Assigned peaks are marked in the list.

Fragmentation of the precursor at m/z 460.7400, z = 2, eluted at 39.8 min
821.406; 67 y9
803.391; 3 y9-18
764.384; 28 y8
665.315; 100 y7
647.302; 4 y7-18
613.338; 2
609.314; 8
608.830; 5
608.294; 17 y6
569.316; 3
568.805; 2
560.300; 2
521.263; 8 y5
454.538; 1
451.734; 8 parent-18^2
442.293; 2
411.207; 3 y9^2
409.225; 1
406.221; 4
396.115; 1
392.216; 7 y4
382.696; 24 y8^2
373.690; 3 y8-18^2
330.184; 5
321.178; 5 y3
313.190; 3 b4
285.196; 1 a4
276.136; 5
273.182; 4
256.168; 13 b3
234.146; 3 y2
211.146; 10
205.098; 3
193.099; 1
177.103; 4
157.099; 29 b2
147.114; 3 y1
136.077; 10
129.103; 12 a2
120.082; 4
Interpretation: VGVGSEASSK 99%
Mods: none; Molecular formula: C37H65N11O16; Share of listed intensity explained: 82%; Protein match: Cleavage and polyadenylation specificity factor subunit 6 (CPSF6, Q16630); Position in protein: 129-138

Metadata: organism=Homo sapiens. Ion dissociation was performed by HCD.